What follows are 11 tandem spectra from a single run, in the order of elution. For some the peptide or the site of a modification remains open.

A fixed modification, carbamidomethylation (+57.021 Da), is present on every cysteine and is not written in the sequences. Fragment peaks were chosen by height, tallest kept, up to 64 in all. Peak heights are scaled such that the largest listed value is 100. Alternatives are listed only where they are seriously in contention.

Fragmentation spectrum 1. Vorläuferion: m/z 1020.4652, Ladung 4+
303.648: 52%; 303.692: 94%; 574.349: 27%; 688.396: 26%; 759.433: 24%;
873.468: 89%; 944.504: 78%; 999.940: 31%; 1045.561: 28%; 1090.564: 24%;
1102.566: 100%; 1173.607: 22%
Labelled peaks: 574.349 -> y5, 688.396 -> y6 +N, 759.433 -> y7 +A, 873.468 -> y8 +N, 944.504 -> y9 +A, 1045.561 -> y10 +T, 1102.566 -> y11 +G, 1173.607 -> y12 +A, 1090.564 -> b10, 999.940 -> b19^2
Best hit: KFNLATSGRN[+0.9840]GNYDTGDDASDETASNSNAGTANANSQIVK at M+2 [low]; KFN[+0.9840]LATSGRNGNYDTGDDASDETASNSNAGTANANSQIVK at M+2 [very low]; KFNLATSGRNGN[+0.9840]YDTGDDASDETASNSNAGTANANSQIVK at M+2 [very low]; KFNLATSGRNGNYDTGDDASDETASN[+0.9840]SNAGTANANSQIVK at M+2 [very low]

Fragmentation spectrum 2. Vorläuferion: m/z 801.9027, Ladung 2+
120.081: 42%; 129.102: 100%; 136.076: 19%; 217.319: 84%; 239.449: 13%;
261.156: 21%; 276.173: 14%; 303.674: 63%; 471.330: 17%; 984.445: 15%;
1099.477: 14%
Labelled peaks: 261.156 -> y2 +NK, 984.445 -> y8, 276.173 -> b2 +KF, 129.102 -> y1-H2O, 120.081 -> imm(F)
Best hit: KFTLQDTTFMQNK at M+1 [fairly high]
Monoisotopic mass: 1600.7919 Da | Order taken from the database: K1-F2, T3-Q5, D6-Q11, N12-K13

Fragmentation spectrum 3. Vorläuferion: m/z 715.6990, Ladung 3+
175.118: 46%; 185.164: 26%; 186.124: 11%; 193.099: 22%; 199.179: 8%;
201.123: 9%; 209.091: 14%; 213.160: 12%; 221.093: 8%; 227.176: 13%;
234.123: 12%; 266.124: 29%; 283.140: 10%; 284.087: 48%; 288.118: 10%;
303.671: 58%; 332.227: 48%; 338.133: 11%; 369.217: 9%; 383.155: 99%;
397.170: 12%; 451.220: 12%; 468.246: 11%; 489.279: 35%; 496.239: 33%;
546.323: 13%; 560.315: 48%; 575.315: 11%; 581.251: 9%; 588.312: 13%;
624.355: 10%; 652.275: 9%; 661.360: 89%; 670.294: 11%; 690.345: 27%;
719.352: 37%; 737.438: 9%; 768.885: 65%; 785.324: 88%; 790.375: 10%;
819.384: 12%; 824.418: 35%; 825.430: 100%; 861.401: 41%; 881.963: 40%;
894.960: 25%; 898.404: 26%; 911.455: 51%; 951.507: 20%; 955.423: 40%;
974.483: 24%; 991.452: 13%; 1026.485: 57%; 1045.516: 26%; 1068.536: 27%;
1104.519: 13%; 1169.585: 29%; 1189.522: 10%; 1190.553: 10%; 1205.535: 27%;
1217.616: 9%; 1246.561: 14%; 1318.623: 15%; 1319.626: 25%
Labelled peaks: 332.227 -> y3 +GKK, 546.323 -> y5 +VD, 719.352 -> y12^2, 768.885 -> y13^2 +V, 825.430 -> y14^2 +L, 881.963 -> y15^2 +L, 284.087 -> b3 +N[-17.0265]GE, 383.155 -> b4 +V, 496.239 -> b5 +L, 468.246 -> a5
Best hit: N[-17.0265]GEVLLVENTRFEDVDGKK [low]

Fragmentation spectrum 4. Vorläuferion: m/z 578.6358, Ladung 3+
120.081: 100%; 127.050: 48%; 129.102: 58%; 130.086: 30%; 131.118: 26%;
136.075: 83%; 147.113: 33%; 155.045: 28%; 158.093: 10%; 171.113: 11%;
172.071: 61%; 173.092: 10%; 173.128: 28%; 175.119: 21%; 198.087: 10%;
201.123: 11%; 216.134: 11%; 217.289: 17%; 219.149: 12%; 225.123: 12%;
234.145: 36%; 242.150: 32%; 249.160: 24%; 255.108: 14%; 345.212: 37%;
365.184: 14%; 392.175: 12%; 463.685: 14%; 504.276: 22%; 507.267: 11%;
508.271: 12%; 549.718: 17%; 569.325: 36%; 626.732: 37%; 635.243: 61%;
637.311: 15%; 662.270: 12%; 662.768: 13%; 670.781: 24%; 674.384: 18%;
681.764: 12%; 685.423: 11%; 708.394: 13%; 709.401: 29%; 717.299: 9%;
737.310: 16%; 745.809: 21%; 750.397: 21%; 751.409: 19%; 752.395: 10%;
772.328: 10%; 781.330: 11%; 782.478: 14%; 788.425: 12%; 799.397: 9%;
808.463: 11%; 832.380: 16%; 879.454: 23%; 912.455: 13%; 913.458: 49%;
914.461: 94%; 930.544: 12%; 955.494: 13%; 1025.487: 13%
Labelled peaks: 175.119 -> y1 +R, 504.276 -> y4 +ETV, 674.384 -> y6 +GL, 788.425 -> y7 +N, 832.380 -> b7, 158.093 -> y1-NH3, 120.081 -> b2-H2O^2
Best hit: KQLTMDDLNGLETVR at M+1 [fairly high]
Monoisotopic mass: 1731.8825 Da | Order taken from the database: K1-D7, G10-L11, E12-V14

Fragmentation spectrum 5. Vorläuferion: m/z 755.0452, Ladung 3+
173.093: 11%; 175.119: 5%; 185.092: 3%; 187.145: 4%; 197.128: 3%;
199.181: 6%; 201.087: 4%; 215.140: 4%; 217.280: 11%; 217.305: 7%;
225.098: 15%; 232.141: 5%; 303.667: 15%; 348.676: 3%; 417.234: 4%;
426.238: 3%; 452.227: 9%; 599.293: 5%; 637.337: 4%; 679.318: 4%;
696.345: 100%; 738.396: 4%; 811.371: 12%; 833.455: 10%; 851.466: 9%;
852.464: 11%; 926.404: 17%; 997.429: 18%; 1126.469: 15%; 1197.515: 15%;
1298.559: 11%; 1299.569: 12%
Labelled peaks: 175.119 -> y1 +R, 232.141 -> y2 +G, 452.227 -> y4 +GY, 599.293 -> y5 +F, 696.345 -> y6 +P, 348.676 -> y6^2, 811.371 -> y7 +D, 926.404 -> y8 +D, 997.429 -> y9 +A, 1126.469 -> y10 +E, 1197.515 -> y11 +A, 1298.559 -> y12 +T, 225.098 -> b2 +SH, 637.337 -> b6, 738.396 -> b7 +T, 851.466 -> b8 +I, 426.238 -> b8^2, 679.318 -> y6-NH3, 833.455 -> b8-H2O, 417.234 -> b8-H2O^2, 173.093 -> int. AT, 187.145 -> int. TI-CO, 197.128 -> int. TI-H2O, 201.087 -> int. AE, 215.140 -> int. TI, 852.464 -> b8+i, 1299.569 -> y12+i
Best hit: SHKNVATILTAEADDPFGYGR at M+1 [high]
Monoisotopic mass: 2261.1077 Da | Order taken from the database: S1-H2, K3-A6, G18-Y19

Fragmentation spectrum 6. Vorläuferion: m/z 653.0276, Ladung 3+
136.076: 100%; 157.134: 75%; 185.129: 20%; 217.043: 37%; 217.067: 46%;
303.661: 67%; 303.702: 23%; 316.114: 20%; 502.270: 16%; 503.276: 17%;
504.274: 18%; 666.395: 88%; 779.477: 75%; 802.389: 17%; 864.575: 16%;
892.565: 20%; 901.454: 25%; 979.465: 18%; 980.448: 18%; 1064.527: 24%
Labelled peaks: 802.389 -> y6, 901.454 -> y7 +V, 1064.527 -> y8 +Y, 666.395 -> b6, 779.477 -> b7 +L, 892.565 -> b8 +I, 864.575 -> a8, 136.076 -> imm(Y)
Best hit: ARLPVELIYVEQFNHK at M+1 [fairly high]
Monoisotopic mass: 1955.0629 Da | Order taken from the database: A1-E6, E11-K16

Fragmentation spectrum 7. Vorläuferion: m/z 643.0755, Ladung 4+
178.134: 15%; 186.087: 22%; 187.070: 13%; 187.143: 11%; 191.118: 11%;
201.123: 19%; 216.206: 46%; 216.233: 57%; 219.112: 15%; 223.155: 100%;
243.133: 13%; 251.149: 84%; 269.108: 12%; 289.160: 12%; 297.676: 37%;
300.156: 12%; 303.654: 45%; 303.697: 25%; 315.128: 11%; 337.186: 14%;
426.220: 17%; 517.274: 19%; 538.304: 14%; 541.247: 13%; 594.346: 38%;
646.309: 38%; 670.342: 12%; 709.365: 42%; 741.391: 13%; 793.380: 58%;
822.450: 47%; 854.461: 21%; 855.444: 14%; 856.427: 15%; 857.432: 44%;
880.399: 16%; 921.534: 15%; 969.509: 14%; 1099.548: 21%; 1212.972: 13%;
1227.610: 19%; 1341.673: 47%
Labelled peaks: 289.160 -> y2 +NR, 517.274 -> y4 +EV, 646.309 -> y5 +E, 793.380 -> y6 +F, 880.399 -> y7 +S, 251.149 -> b2 +HI, 223.155 -> a2, 300.156 -> int. GLE
Best hit: HIPVAFELRGLEDNPSFEEVNR at M+1 [medium]; HIPVAFELRGLEDN[+0.9840]PSFEEVNR [very low]
Either deamidation, or the instrument picked a heavier isotope.

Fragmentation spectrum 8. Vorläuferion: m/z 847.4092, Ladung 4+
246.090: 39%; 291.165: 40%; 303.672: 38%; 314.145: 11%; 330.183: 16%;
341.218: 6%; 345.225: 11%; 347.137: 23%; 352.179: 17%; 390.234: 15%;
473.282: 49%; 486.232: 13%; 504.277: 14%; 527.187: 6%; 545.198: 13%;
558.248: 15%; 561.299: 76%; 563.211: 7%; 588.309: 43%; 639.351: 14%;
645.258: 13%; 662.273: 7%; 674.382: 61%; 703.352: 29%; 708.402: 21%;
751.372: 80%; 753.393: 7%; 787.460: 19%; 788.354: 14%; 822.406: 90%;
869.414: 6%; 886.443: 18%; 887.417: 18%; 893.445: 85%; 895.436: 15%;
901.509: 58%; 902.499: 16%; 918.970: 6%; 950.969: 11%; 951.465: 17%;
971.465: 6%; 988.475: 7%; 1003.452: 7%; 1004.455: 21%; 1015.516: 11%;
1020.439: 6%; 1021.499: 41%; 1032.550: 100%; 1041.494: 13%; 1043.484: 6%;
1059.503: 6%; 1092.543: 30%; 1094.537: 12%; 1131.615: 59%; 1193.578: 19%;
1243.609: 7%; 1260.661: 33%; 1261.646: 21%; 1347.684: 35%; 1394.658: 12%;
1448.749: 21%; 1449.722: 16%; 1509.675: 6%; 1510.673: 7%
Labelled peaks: 345.225 -> y3 +AVR, 473.282 -> y4 +Q, 588.309 -> y5 +D, 751.372 -> y6 +Y, 822.406 -> y7 +A, 893.445 -> y8 +A, 1021.499 -> y9 +Q, 1092.543 -> y10 +A, 1193.578 -> y11 +T, 1394.658 -> y13 +NS, 1509.675 -> y14 +D, 330.183 -> b3 +VMV, 788.354 -> b8, 887.417 -> b9 +V, 988.475 -> b10 +T, 1059.503 -> b11 +A, 1004.455 -> y9-NH3, 869.414 -> b9-H2O, 971.465 -> b10-NH3, 1041.494 -> b11-H2O, 314.145 -> int. GQQ, 341.218 -> int. QLV, 504.277 -> int. LVQY, 1510.673 -> y14+i
Best hit: VMVSAGDQVTAGQQLVQYDNSTAQAAYDQAVR at M+2 [fairly high]
Monoisotopic mass: 3383.6052 Da | Order taken from the database: V1-V3, S4-Q8, G12-Y18, N20-S21, A30-R32

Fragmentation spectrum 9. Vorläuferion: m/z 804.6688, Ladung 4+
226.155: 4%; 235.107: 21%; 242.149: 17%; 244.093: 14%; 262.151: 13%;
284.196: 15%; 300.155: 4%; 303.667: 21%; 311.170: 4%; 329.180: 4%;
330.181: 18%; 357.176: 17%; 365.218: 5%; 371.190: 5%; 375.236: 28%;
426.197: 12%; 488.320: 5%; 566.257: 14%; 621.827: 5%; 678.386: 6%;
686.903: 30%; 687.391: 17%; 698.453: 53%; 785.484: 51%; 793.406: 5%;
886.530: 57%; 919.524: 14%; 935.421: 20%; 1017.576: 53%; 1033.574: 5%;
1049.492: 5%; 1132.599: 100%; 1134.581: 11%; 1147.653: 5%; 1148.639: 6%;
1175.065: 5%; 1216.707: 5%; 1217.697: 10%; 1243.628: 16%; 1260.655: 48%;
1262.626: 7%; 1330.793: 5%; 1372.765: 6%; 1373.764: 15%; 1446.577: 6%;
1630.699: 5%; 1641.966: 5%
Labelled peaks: 678.386 -> y5, 919.524 -> y7 +QI, 1147.653 -> y9 +EV, 686.903 -> y11^2 +PK, 1175.065 -> y18^2, 284.196 -> b3 +VIA
Best hit: VIALGEIGLDYHWMEDPKEVQIEVFKR at M+1 [low]

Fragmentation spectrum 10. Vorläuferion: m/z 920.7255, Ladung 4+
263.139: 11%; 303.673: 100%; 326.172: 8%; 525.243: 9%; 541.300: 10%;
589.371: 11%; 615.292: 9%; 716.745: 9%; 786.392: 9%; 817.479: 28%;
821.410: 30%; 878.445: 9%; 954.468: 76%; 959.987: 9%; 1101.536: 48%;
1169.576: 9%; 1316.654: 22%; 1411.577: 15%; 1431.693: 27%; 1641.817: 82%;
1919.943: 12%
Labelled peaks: 615.292 -> y4, 954.468 -> y7 +PLE, 1101.536 -> y8 +F, 1316.654 -> y10 +SK, 1431.693 -> y11 +D, 1641.817 -> y13 +PI, 821.410 -> y13^2, 1169.576 -> y19^2, 817.479 -> b7, 263.139 -> int. YV, 326.172 -> int. PID, 525.243 -> int. PGNQQ, 541.300 -> int. PIDSK
Best hit: VEYAIKLPGNQQGTYVYLPIDSKFPLENYYR at M+1 [medium]; VEYAIKLPGN[+0.9840]QQGTYVYLPIDSKFPLENYYR [very low]
Either deamidation, or the instrument picked a heavier isotope.

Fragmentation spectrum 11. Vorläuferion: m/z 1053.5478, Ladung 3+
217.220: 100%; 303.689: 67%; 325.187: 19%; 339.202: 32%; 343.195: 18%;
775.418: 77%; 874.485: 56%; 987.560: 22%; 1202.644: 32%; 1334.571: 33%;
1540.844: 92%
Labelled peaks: 775.418 -> y7, 874.485 -> y8 +V, 987.560 -> y9 +L, 1202.644 -> y11 +SQ, 1540.844 -> y14 +PLQ, 343.195 -> b3 +ITQ, 1334.571 -> b11, 325.187 -> b3-H2O, 339.202 -> int. PLQ
Best hit: ITQVFDQEEEDVLAPLQSQLVSDDVLVK at M+1 [fairly high]
Monoisotopic mass: 3156.6078 Da | Order taken from the database: I1-Q3, V4-D11, V12-A14, P15-Q17, S18-Q19, S22-K28

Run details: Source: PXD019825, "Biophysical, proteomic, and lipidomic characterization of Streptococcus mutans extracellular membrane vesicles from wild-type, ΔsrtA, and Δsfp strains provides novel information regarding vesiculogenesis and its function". This one is from Streptococcus mutans serotype C. Sample conditions: material: cytoplasmic membrane; medium: Terleckyj defined medium; genotype: wild type. Proteolytic enzyme: trypsin. Instrument: Q Exactive HF.